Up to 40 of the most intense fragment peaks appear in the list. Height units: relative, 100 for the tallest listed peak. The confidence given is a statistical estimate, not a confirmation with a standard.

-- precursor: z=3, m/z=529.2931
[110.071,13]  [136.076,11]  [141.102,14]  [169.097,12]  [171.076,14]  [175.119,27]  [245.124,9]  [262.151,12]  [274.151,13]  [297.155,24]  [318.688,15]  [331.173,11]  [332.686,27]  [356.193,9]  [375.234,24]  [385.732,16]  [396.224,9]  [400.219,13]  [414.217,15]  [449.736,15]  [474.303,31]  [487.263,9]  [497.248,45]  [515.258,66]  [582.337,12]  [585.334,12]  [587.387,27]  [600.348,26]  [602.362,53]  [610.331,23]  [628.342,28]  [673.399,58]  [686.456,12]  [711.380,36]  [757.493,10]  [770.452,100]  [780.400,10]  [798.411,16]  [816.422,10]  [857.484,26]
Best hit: [+144.1021]-EGPSLTSPAQVLSR - 99%
Modifications: an iTRAQ 4-plex tag on the N-terminus
Formula: C65[13C]3H116N19[15N]O23
Calculated mass: 1584.8593 Da
Mass error: -1.2 ppm
Explained intensity: 78%
Bonds covered: 12 of 13
Organism: Mus musculus
Observed mass: 1584.857 Da
Residues the ladder does not order: P3-S4
Ion assignments:
[110.071,13] [unknown]  [136.076,11] [unknown]  [141.102,14] [int. PA-CO]  [169.097,12] [int. PA]  [171.076,14] [unknown]  [175.119,27] [y1]  [245.124,9] [y2-NH3]  [262.151,12] [y2]  [274.151,13] [b1]  [297.155,24] [int. PAQ]  [318.688,15] [unknown]  [331.173,11] [b2]  [332.686,27] [unknown]  [356.193,9] [unknown]  [375.234,24] [y3]  [385.732,16] [y7 2+]  [396.224,9] [int. PAQV]  [400.219,13] [unknown]  [414.217,15] [unknown]  [449.736,15] [unknown]  [474.303,31] [y4]  [487.263,9] [a4]  [497.248,45] [b4-H2O]  [515.258,66] [b4]  [582.337,12] [unknown]  [585.334,12] [y5-NH3]  [587.387,27] [unknown]  [600.348,26] [a5]  [602.362,53] [y5]  [610.331,23] [b5-H2O]  [628.342,28] [b5]  [673.399,58] [y6]  [686.456,12] [unknown]  [711.380,36] [b6-H2O]  [757.493,10] [unknown]  [770.452,100] [y7]  [780.400,10] [unknown]  [798.411,16] [b7-H2O]  [816.422,10] [b7]  [857.484,26] [y8]

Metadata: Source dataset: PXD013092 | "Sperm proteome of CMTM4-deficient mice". Sampled organism(s): Mus musculus. Sample details: material: sperm; itraq mix: Cmtm4 knockout and wild type. The protein sample was treated with trypsin for digestion. Note that the instrument was Q Exactive.